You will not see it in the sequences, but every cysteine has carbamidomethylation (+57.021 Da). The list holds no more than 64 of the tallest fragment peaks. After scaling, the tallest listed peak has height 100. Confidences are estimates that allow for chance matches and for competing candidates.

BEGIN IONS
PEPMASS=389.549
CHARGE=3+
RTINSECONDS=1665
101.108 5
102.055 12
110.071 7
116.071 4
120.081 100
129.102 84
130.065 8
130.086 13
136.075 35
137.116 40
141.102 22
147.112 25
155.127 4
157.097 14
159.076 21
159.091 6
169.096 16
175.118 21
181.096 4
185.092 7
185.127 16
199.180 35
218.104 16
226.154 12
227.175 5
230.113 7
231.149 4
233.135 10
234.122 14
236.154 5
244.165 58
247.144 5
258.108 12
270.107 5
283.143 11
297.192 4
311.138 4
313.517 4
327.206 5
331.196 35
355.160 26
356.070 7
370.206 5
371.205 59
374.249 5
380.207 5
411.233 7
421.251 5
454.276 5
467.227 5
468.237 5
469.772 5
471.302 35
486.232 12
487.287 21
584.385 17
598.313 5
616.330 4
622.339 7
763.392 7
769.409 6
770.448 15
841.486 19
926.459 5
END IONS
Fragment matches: [(120.081, "imm(F)"), (159.091, "imm(W)"), (185.127, "y1"), (371.205, "y2"), (486.232, "y3"), (622.339, "y4"), (769.409, "y5")]
Best match: K[+8.0142]NFFK[+8.0142]DWR[+10.0083]
Match confidence: fair

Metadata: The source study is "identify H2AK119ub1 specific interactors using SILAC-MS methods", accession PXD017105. organism=Homo sapiens. Sample conditions: strain: HEK293T; material: nuclear extract pull-down; extract: mononucleosome pull-down, in-gel digest; bait: H2AK119ub1 mononucleosome and unmodified H2A mononucleosome mixed. Peptides were produced with trypsin as the protease. Instrument: Q Exactive, HCD.